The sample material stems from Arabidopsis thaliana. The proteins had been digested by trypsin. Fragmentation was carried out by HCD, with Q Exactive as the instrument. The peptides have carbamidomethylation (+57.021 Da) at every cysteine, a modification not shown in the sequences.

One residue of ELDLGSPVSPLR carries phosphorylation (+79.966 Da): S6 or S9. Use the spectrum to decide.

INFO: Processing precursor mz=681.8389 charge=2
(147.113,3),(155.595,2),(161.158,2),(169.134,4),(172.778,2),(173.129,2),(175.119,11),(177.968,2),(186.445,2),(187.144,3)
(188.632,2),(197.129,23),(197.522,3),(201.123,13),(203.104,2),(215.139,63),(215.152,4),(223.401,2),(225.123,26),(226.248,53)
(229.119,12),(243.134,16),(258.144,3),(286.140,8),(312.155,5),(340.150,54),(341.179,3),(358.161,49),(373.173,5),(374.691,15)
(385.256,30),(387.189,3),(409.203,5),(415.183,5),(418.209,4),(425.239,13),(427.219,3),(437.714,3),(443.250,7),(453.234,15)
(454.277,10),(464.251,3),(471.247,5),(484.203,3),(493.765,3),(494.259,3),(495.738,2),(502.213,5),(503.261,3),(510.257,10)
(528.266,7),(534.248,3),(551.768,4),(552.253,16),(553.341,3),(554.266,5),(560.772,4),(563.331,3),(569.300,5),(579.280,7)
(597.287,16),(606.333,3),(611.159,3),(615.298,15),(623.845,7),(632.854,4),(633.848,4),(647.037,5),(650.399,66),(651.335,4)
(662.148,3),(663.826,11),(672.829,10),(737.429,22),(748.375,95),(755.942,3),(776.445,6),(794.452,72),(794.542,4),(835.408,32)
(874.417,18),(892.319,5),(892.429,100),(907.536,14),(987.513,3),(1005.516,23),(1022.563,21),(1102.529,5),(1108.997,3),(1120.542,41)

Modification at S9 explains y6^2 at 374.691, b6 at 615.298 and y6 at 748.375; modification at S6 does not. The site is S9, that is, ELDLGSPVS[Phospho]PLR.

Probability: 0.99
Peak labels:
892.429,y8
748.375,y6
794.452,y8-H3PO4
650.399,y6-H3PO4
215.139,a2
340.150,b3-H2O
358.161,b3
1120.542,y10
835.408,y7
385.256,y3
225.123,b2-H2O
1005.516,y9
197.129,internal-PV
737.429,y7-H3PO4
1022.563,y10-H3PO4
874.417,y8-H2O
552.253,y4
243.134,b2
597.287,b6-H2O
615.298,b6
374.691,y6^2
453.234,b4-H2O
907.536,y9-H3PO4
201.123,internal-LD-CO
229.119,internal-LD
175.119,y1
672.829,precursor-H2O^2
510.257,b5-H2O
454.277,y4-H3PO4
286.140,internal-DLG
443.250,a4
528.266,b5
373.173,internal-DLGS
409.203,y7-H2O^2
471.247,b4
1102.529,y10-H2O
560.772,y10^2
632.854,precursor-H3PO4^2
169.134,internal-PV-CO
418.209,y7^2
551.768,y10-H2O^2
258.144,internal-LGS
503.261,y9^2
534.248,y4-H2O
553.341,y5-H3PO4
987.513,y9-H2O
437.714,y8-H2O^2
341.179,internal-GSPV
494.259,y9-H2O^2